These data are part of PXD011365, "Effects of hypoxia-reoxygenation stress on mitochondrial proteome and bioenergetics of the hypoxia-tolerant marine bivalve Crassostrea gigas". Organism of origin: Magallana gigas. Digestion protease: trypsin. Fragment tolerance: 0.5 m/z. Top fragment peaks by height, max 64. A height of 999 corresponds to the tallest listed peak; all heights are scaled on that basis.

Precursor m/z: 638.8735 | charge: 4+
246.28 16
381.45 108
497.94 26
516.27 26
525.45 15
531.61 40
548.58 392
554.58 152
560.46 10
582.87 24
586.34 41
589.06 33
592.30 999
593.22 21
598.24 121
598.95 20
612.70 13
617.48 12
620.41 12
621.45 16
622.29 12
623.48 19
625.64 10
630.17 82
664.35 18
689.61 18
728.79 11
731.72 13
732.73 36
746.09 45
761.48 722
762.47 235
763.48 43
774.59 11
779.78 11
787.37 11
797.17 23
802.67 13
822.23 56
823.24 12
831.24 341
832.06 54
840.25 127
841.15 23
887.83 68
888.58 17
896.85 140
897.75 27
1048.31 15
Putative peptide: TLADKLHTALLSLLTSIPGFVDVK (prob. 0.90)
Formula: C118H198N28O34
Monoisotopic mass: 2551.4625 Da
Precursor mass error: +0.9 ppm
Intensity explained: 46%
Bonds covered: 3 of 23
Order taken from the database: T1-L14, T15-S16, P18-K24
What each peak is: 761.48 y7+, 746.09 b14++, 840.25 b16++, 896.85 b17++, 598.24 b17+++, 831.24 b16-H2O++, 554.58 b16-H2O+++, 381.45 y7++ or b7-H2O++, 762.47 y7+ iso1